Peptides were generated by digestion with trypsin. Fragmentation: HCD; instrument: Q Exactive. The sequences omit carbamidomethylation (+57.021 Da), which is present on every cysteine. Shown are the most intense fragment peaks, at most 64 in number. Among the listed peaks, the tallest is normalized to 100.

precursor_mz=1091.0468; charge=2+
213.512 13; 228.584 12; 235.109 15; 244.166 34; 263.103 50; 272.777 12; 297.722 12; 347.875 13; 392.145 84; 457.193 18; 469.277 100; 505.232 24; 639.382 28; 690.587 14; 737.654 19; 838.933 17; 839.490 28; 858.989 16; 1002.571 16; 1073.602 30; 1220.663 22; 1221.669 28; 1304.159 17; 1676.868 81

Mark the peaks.
244.17	y2
469.28	y5
639.38	y7
839.49	y9
1002.57	y10
1073.60	y11
1220.66	y12
1676.87	y16
838.93	y16++
263.10	b2
392.15	b3
505.23	b4
235.11	a2
457.19	PTEE internal
1221.67	y12 isotope

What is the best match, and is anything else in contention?
FDELPTEEFAYSLGLPGAPK
Estimated confidence: 99%
Alternatives: none